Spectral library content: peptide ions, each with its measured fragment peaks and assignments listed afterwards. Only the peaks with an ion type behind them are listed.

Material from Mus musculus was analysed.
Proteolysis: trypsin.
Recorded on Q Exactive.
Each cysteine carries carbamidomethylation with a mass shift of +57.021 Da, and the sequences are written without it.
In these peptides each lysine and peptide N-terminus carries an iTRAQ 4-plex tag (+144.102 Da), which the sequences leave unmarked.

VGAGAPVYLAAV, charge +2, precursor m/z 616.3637
118.0860 4 y1
136.0760 69 immonium Y
143.0810 4 internal AA
145.1080 7 whole tag
157.1330 3 internal LA-CO
169.1330 2 internal PV-CO
185.1280 3 internal LA
186.0870 3 internal GAG
189.1230 10 y2
197.1290 5 internal PV
244.1760 2 b1
249.1590 5 internal YL-CO
260.1600 2 y3
277.1540 4 internal YL
301.2010 2 b2
344.2410 2 a3
360.1920 2 internal PVY
372.2360 8 b3
429.2590 9 b4
472.3010 7 a5
500.2950 65 b5
597.3480 5 b6
668.4240 8 a7
696.4160 100 b7
831.4840 10 a8
859.4800 61 b8
972.5590 2 b9
Confidence: 99%

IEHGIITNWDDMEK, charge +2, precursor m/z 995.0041
110.0710 6 immonium H
145.1090 43 whole tag
159.0910 7 immonium W
230.1980 10 a1
258.1930 20 b1
291.2150 100 y1
308.1730 7 internal HGI
359.2380 4 a2
387.2360 9 b2
402.2470 6 y2-H2O
420.2560 17 y2
551.2980 35 y3
666.3250 19 y4
781.3490 9 y5
807.4850 5 b6
967.4310 9 y6
1081.4700 5 y7
1182.5200 8 y8
Confidence: 99%

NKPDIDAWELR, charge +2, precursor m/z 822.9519
112.0870 3 immonium R-NH3
145.1080 28 whole tag
158.0920 14 y1-NH3
159.0920 18 immonium W
175.1190 50 y1
201.1240 4 internal DI-CO
213.0870 8 internal PD
229.1180 3 internal DI
231.1580 4 a1
258.1230 8 internal AW
259.1520 14 b1
271.1760 12 y2-NH3
288.2030 58 y2
316.1290 4 internal WE
326.1700 10 internal PDI
387.1660 6 internal AWE
400.2190 4 y3-NH3
417.2460 5 y3
441.1970 9 internal PDID
485.2820 3 internal KPD
486.2740 20 b6²⁺
503.3540 24 a2
512.2360 6 internal PDIDA
521.7930 12 b7²⁺
531.3500 30 b2
586.2990 3 y4-NH3
603.3240 8 y4
674.3620 100 y5
679.3510 7 b9²⁺
693.8800 5 y10²⁺
743.4290 33 b4
789.3900 9 y6
814.4420 3 precursor-NH3²⁺
856.5140 6 b5
902.4740 48 y7
971.5410 29 b6
1000.4730 6 y8-NH3
1017.5010 9 y8
1042.5780 13 b7
1097.5310 3 y9-NH3
1114.5520 66 y9
1200.6650 3 a8
1228.6541 4 b8
1357.6980 6 b9
1386.7440 9 y10
Confidence: 99%

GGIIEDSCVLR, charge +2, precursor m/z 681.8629
112.0870 4 immonium R-NH3
133.0430 10 immonium C(cam)
145.1080 33 whole tag
157.1080 4 y1-H2O
158.0920 11 y1-NH3
174.1350 15 a1
175.1190 84 y1
202.1300 18 b1
231.1570 12 a2
248.0700 6 internal SC
259.1520 49 b2
271.1770 13 y2-NH3
288.2020 11 y2
344.2410 88 a3
347.1380 8 internal SCV
358.1610 5 internal IED
363.0970 4 internal DSC
372.2360 100 b3
387.2720 4 y3
457.3260 6 a4
485.3210 30 b4
614.3640 18 b5
634.3340 99 y5
672.8530 8 precursor-H2O²⁺
729.3910 29 b6
749.3610 33 y6
798.4140 7 b7-H2O
816.4280 11 b7
860.3940 7 y7-H2O
878.4040 50 y7
948.4590 4 a8
958.4410 5 b8-H2O
976.4590 13 b8
991.4880 70 y8
1075.5250 4 b9
1104.5699 9 y9
1161.5940 25 y10
Confidence: 99%

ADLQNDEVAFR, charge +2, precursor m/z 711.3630
102.0550 2 immonium E
112.0870 4 immonium R-NH3
120.0810 11 immonium F
145.1080 19 whole tag
158.0920 11 y1-NH3
175.1190 42 y1
188.1510 18 a1
191.1180 6 internal AF-CO
201.1230 5 internal DL-CO
202.0820 3 internal ND-CO
216.1450 16 b1
219.1120 4 internal AF
229.1180 3 internal DL
230.0770 5 internal ND
242.1500 2 internal LQ
245.0770 5 internal DE
300.1550 3 internal EVA
305.1600 18 y2-NH3
322.1870 8 y2
331.1730 100 b2
341.1090 5 internal NDE-H2O
344.1460 3 internal DEV
358.1350 3 internal QND
359.1190 8 internal NDE
376.1980 11 y3-NH3
393.2240 11 y3
416.2620 10 a3
444.2570 28 b3
458.1870 3 internal NDEV
471.2200 3 internal DLQN
475.2660 3 y4-NH3
487.1800 4 internal QNDE
492.2930 24 y4
544.3200 4 a4
572.3160 21 b4
603.3250 6 y5-H2O
621.3350 54 y5
686.3600 7 b5
702.8470 6 precursor-NH3²⁺
719.3380 3 y6-NH3
736.3620 18 y6
784.3530 3 b6-NH3
801.3860 18 b6
833.3800 8 y7-NH3
850.4060 22 y7
913.4030 3 b7-NH3
930.4290 17 b7
960.4550 9 y8-H2O
961.4390 15 y8-NH3
978.4630 22 y8
1029.4960 5 b8
1074.5291 3 y9-NH3
1091.5470 38 y9
1100.5310 2 b9
1189.5530 4 y10-NH3
1206.5740 24 y10
Confidence: 99%